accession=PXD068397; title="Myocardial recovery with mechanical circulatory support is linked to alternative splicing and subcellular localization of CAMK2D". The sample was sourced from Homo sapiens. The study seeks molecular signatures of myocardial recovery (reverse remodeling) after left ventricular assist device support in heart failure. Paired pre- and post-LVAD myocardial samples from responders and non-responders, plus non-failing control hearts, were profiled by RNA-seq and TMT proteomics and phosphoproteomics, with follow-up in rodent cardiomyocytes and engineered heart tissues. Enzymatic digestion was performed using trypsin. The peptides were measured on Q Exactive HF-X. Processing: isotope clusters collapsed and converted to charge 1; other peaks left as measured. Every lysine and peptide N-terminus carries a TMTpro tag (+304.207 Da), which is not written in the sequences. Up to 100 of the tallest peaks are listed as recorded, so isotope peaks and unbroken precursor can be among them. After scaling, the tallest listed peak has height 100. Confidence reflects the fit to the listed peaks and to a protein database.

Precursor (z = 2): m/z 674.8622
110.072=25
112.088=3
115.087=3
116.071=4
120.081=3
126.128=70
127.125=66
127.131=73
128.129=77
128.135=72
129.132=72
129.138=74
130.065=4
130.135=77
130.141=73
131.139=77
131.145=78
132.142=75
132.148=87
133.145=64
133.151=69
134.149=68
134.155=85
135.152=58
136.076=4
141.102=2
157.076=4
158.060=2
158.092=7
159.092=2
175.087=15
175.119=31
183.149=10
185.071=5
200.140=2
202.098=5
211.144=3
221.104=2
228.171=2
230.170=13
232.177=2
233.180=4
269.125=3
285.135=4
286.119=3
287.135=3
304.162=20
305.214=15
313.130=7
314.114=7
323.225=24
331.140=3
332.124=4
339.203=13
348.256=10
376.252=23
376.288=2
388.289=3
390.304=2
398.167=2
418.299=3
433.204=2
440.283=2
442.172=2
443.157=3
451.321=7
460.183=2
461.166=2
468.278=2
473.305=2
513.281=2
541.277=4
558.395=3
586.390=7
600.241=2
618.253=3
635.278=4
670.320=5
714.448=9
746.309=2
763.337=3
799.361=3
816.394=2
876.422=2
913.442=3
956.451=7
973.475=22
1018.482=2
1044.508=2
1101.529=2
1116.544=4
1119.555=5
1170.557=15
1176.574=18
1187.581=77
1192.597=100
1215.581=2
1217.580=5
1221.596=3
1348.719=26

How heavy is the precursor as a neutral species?
1347.710 Da, found by subtracting 1.00728 from the m/z and multiplying the difference by 2.

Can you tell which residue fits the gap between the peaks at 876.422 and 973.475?
The peaks are 97.053 apart, matching proline (P) with residue mass 97.053.

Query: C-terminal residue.
It is arginine (R).

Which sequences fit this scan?
APIQW[Oxidation]EER
Confidence: good

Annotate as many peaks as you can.
* 175.119 = y1
* 304.162 = y2
* 433.204 = y3
* 635.278 = y4
* 763.337 = y5
* 876.422 = y6
* 973.475 = y7
* 376.252 = b1
* 473.305 = b2
* 586.390 = b3
* 714.448 = b4
* 158.092 = y1-NH3
* 287.135 = y2-NH3
* 618.253 = y4-NH3
* 746.309 = y5-NH3
* 956.451 = y7-NH3
* 348.256 = a1
* 558.395 = a3
* 1348.719 = parent
* 339.203 = internal-PIQ
* 442.172 = internal-QW[Oxidation]E-H2O
* 443.157 = internal-W[Oxidation]EE-H2O
* 460.183 = internal-QW[Oxidation]E
* 461.166 = internal-W[Oxidation]EE
* 541.277 = internal-PIQW[Oxidation]
* 670.320 = internal-PIQW[Oxidation]E
* 799.361 = internal-PIQW[Oxidation]EE
* 112.088 = immonium R-NH3
* 159.092 = immonium W
* 305.214 = cleaved tag
* 126.128 = tag reporter
* 127.125 = tag reporter
* 127.131 = tag reporter
* 128.129 = tag reporter
* 128.135 = tag reporter
* 129.132 = tag reporter
* 129.138 = tag reporter
* 130.135 = tag reporter
* 130.141 = tag reporter
* 131.139 = tag reporter
* 131.145 = tag reporter
* 132.142 = tag reporter
* 132.148 = tag reporter
* 133.145 = tag reporter
* 133.151 = tag reporter
* 134.149 = tag reporter
* 134.155 = tag reporter
* 135.152 = tag reporter

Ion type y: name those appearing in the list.
y1, y2, y3, y4, y5, y6 and y7.

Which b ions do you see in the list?
b1, b2, b3 and b4.

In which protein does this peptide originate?
Isocitrate dehydrogenase [NAD] subunit alpha, mitochondrial (IDH3A, P50213), residues 59 to 66.